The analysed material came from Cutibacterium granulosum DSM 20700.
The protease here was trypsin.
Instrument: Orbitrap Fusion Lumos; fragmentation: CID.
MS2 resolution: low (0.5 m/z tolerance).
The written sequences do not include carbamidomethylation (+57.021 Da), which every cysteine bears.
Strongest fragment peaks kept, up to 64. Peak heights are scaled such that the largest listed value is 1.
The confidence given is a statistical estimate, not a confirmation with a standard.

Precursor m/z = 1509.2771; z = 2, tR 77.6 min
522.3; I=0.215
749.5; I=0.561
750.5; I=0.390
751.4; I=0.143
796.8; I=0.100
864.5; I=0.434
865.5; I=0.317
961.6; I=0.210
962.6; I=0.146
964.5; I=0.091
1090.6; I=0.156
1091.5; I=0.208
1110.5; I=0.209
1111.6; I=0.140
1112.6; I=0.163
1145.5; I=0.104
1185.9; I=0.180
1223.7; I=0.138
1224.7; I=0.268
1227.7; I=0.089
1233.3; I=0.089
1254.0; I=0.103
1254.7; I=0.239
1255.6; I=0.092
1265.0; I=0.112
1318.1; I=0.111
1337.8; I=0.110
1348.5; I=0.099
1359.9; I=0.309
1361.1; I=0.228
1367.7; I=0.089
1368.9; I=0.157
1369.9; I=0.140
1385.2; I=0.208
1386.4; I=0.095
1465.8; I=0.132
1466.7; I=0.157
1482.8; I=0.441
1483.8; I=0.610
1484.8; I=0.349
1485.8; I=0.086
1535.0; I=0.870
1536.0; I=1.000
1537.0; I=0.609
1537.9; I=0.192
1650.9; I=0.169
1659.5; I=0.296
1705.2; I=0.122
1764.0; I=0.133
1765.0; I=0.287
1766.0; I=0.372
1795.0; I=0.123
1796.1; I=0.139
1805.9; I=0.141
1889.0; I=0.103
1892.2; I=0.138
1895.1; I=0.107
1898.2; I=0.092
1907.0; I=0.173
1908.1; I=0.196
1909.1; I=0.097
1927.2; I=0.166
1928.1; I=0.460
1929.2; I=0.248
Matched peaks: no assignments
Suggested sequence: no peptide assigned